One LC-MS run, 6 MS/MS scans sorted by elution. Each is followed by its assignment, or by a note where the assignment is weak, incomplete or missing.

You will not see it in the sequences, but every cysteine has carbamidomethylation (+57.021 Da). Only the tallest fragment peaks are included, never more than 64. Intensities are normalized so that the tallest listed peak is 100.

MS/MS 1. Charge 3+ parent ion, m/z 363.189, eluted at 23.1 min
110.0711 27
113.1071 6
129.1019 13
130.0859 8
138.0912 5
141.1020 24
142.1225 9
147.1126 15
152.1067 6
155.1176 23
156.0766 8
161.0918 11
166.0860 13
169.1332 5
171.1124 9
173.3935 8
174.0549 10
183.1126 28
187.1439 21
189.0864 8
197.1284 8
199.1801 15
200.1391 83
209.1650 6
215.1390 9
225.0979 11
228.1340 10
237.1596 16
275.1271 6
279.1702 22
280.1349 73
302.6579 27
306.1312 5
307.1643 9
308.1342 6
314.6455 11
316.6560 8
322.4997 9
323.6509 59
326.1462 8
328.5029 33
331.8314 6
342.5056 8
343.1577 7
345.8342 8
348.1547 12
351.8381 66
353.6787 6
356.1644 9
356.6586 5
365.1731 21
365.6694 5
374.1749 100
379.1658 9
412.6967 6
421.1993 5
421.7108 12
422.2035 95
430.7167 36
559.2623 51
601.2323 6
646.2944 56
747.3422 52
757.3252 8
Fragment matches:
- 110.0711: imm H
- 129.1019: y1-H2O
- 130.0859: y1-NH3
- 147.1126: y1
- 161.0918: TS-CO internal
- 187.1439: LT-CO internal
- 189.0864: TS internal
- 197.1284: LT-H2O internal
- 200.1391: a2
- 215.1390: LT internal
- 225.0979: SH internal
- 228.1340: b2
- 280.1349: y4 2+
- 308.1342: TSH-H2O internal
- 314.6455: y5-H2O 2+
- 323.6509: y5 2+
- 326.1462: TSH internal
- 348.1547: y2-NH3
- 353.6787: b7-NH3 2+
- 365.1731: y6-H2O 2+
- 374.1749: y6 2+
- 421.7108: y7-H2O 2+
- 422.2035: y3
- 430.7167: y7 2+
- 559.2623: y4
- 646.2944: y5
- 747.3422: y6
Interpretation: NLLTSHGW(diox)K (prob. 0.90)
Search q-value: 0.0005
Neutral mass: 1086.545 Da

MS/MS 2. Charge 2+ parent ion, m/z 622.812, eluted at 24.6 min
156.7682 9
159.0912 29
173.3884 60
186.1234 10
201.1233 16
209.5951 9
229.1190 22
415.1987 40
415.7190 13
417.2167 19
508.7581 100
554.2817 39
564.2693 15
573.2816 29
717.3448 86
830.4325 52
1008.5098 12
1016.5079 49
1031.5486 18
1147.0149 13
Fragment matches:
- 159.0912: imm W
- 201.1233: a2
- 229.1190: b2
- 415.1987: b3
- 415.7190: y7 2+
- 508.7581: y8 2+
- 554.2817: y5
- 564.2693: y9-H2O 2+
- 573.2816: y9 2+
- 717.3448: y6
- 830.4325: y7
- 1016.5079: y8
Interpretation: VEWLYHNGAR (prob. 0.99)
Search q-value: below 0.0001
Neutral mass: 1243.609 Da
Termini: one end was not made by the enzyme

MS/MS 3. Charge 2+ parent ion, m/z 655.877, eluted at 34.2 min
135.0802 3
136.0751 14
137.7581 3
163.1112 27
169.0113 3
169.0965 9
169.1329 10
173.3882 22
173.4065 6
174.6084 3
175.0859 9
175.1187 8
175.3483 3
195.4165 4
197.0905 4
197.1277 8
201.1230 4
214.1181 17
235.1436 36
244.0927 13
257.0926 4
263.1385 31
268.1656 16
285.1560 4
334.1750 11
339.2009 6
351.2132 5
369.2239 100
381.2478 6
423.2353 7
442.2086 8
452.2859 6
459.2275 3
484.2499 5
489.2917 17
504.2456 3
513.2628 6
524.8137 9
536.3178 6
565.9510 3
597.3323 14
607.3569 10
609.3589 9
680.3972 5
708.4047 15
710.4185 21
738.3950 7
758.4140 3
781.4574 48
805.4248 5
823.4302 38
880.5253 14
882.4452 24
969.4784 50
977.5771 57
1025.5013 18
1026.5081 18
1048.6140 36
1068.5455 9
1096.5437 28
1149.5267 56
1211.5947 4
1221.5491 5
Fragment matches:
- 136.0751: imm Y
- 169.0965: AP internal
- 169.1329: PV-CO internal
- 175.1187: y1
- 197.1277: PV internal
- 235.1436: a2
- 263.1385: b2
- 268.1656: VAP internal
- 334.1750: b3
- 339.2009: APVA internal
- 351.2132: y3-H2O
- 369.2239: y3
- 381.2478: PVAI internal
- 484.2499: y4
- 489.2917: y9 2+
- 524.8137: y10 2+
- 597.3323: y5
- 609.3589: PVAILD internal
- 710.4185: y6
- 781.4574: y7
- 880.5253: y8
- 977.5771: y9
- 1048.6140: y10
Interpretation: YVAPVAILDPPR (prob. 0.99)
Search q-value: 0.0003
Neutral mass: 1309.739 Da
Termini: one end was not made by the enzyme

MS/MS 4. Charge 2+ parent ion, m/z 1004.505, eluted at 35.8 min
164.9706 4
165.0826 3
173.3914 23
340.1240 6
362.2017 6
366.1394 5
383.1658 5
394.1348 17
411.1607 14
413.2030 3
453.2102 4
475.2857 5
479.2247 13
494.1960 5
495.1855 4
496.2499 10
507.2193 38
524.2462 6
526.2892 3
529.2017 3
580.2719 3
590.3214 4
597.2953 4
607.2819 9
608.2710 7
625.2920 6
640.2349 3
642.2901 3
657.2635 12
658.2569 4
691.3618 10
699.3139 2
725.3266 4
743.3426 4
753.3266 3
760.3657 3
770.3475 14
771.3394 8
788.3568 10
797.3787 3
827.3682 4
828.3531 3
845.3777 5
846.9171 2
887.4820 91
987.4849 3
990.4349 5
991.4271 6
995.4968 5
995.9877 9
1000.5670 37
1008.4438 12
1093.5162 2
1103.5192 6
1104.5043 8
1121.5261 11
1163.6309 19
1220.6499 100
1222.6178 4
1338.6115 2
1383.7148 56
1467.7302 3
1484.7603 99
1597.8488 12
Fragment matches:
- 340.1240: b4
- 362.2017: y3
- 383.1658: a5
- 394.1348: b5-NH3
- 411.1607: b5
- 413.2030: PVTD internal
- 475.2857: y4
- 496.2499: a6
- 507.2193: b6-NH3
- 524.2462: b6
- 526.2892: PVTDL internal
- 597.2953: a7
- 607.2819: b7-H2O
- 608.2710: b7-NH3
- 625.2920: b7
- 691.3618: y6
- 760.3657: a8
- 770.3475: b8-H2O
- 788.3568: b8
- 827.3682: b9-H2O
- 828.3531: b9-NH3
- 845.3777: b9
- 887.4820: y8
- 990.4349: b10-H2O
- 995.4968: precursor-H2O 2+
- 995.9877: precursor-NH3 2+
- 1000.5670: y9
- 1008.4438: b10
- 1103.5192: b11-H2O
- 1104.5043: b11-NH3
- 1121.5261: b11
- 1163.6309: y10
- 1220.6499: y11
- 1383.7148: y12
- 1467.7302: y13-NH3
- 1484.7603: y13
- 1597.8488: y14
Interpretation: AGN(-nh3)NAITYGYLPVTDLSQK (prob. 0.35) or AGNN(-nh3)AITYGYLPVTDLSQK (prob. 0.35)
These differ only in where the modification sits.
Neutral mass: 2006.995 Da

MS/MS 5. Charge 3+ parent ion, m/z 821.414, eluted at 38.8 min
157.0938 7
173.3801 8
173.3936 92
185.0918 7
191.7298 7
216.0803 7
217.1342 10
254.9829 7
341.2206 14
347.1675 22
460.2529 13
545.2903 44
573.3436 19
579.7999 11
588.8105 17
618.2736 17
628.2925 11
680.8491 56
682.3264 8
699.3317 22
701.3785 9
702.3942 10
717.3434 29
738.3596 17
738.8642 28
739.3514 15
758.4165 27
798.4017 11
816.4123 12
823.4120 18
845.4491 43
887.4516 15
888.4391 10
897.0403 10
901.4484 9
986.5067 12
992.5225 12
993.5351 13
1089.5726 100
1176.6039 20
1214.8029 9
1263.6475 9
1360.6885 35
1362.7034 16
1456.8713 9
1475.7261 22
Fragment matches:
- 185.0918: PS internal
- 341.2206: AVVA internal
- 347.1675: y3
- 460.2529: y4
- 545.2903: y11 2+
- 573.3436: y5
- 579.7999: y12-H2O 2+
- 588.8105: y12 2+
- 618.2736: b7
- 680.8491: y14 2+
- 699.3317: b8-H2O
- 717.3434: b8
- 738.3596: y15 2+
- 738.8642: y15 2+ 13C
- 758.4165: y8
- 798.4017: b9-H2O
- 816.4123: b9
- 823.4120: y17 2+
- 845.4491: y9
- 887.4516: b10
- 986.5067: b11
- 992.5225: y10
- 1089.5726: y11
- 1176.6039: y12
- 1263.6475: y13
- 1360.6885: y14
- 1475.7261: y15
Interpretation: ASDSSVAVVAVDPSSPFSGGAILGDR isolated at M+1 (prob. 0.99)
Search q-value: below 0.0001
Neutral mass: 2461.220 Da (M+1 peak)

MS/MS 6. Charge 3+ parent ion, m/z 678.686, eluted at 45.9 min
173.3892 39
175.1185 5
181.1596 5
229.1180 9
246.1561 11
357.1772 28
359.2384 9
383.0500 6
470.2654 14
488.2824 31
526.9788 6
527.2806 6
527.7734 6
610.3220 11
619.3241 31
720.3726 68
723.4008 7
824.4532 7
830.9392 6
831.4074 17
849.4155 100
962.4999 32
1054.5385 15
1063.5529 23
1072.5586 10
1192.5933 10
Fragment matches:
- 175.1185: y1
- 229.1180: b2
- 246.1561: y2
- 357.1772: b3
- 359.2384: y3
- 470.2654: b4
- 488.2824: y4
- 527.2806: b5
- 610.3220: b6-H2O
- 619.3241: y5
- 720.3726: y6
- 723.4008: b7-H2O
- 824.4532: b8-H2O
- 830.9392: y15-NH3 2+
- 831.4074: y7-H2O
- 849.4155: y7
- 962.4999: y8
- 1054.5385: b10-H2O
- 1063.5529: y9
- 1072.5586: b10
- 1192.5933: y10
Interpretation: LN(deam)QIGTLTETLETMELAR (prob. 0.90)
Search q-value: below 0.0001
Neutral mass: 2033.036 Da

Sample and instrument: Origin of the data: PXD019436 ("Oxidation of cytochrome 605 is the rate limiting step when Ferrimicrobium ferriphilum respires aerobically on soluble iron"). Species of origin: Ferrimicrobium acidiphilum DSM 19497. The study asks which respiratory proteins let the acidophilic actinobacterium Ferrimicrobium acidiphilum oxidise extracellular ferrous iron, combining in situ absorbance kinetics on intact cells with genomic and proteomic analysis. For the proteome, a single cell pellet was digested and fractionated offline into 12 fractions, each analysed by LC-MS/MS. Sample details: run type: fraction series; strain: DSM 19497; material: cells; fraction: basic reverse phase fraction 11. Cleavage enzyme: trypsin. MS/MS on Orbitrap Fusion, fragmentation by HCD.